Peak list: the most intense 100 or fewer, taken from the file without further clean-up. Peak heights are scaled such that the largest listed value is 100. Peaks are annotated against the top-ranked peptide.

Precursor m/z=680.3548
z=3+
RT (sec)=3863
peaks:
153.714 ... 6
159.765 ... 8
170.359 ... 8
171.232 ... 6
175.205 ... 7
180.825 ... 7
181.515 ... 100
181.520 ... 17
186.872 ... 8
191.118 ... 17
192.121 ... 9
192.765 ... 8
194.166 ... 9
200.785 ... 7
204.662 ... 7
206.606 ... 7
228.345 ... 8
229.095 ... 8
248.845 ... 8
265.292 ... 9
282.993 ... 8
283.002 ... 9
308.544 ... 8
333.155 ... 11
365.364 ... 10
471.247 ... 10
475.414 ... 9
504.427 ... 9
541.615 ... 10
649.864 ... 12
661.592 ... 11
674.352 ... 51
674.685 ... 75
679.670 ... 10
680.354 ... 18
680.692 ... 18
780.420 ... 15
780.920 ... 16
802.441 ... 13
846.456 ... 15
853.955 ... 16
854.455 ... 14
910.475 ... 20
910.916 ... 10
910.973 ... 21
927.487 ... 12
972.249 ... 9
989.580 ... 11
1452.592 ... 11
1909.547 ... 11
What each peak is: 989.580 y9+; 649.864 y12++ +THA; 780.420 y14++ +FN; 853.955 y15++ +F; 927.487 y16++ +F; 333.155 b3+ +QGF; 802.441 y7-NH3+; 674.352 precursor-H2O+++; 674.685 precursor-NH3+++; 680.354 precursor+++; 680.692 precursor+++ isotope; 780.920 y14++ isotope; 854.455 y15++ isotope
Candidate: QGFFFNTHAGLQFGLVQK (90%)
Mods: none
Explained intensity: 38%
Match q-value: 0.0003
Neutral mass: 2038.043 Da
Stretches of unproven order: Q1-G2, F5-N6, T7-A9, G10-K18

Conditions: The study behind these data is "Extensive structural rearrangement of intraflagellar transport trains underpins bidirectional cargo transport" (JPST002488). The sample analysed here came from Chlamydomonas reinhardtii. Experimental condition: strain: CC-4422 (dhc1b-3, mt+); genotype: dhc1b-3 temperature-sensitive dynein-2 heavy chain mutant; material: cilia; treatment: 34 °C for 10 hours, in situ DSSO cross-linking; medium: Tris-acetate-phosphate (TAP); extract: DSSO cross-linked peptides, size exclusion chromatography fraction; fraction: SEC C4. Cleaved with trypsin. Instrument | Orbitrap Eclipse.